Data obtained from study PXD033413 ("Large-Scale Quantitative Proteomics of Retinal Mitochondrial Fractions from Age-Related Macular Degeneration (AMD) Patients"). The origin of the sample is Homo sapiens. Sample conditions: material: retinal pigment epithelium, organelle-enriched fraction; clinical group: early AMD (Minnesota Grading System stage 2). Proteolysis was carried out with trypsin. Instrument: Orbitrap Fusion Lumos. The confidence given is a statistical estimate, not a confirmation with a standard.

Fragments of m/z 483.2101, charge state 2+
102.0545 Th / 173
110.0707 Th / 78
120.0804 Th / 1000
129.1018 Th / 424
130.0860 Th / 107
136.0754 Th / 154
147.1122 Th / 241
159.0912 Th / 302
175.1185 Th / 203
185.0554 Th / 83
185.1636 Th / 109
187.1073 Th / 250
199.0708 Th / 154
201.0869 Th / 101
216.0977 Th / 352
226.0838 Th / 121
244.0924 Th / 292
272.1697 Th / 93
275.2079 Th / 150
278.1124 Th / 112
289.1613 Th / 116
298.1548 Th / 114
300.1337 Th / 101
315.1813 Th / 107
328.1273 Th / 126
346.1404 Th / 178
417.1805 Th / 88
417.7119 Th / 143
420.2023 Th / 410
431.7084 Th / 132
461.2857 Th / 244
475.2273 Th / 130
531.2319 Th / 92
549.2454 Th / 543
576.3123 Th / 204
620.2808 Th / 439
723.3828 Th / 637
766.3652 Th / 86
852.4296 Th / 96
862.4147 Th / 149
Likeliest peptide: [Glu->pyro-Glu]-ESFAEMNR
Certainty: 0.70
Measured neutral mass: 964.406 Da
Peak identities: immonium E at 102.0545 | immonium F at 120.0804 | y1 at 175.1185 | b2 at 199.0708 | y2 at 289.1613 | b3-H2O at 328.1273 | b3 at 346.1404 | b4 at 417.1805 | y3 at 420.2023 | y4-H2O at 531.2319 | y4 at 549.2454 | y5 at 620.2808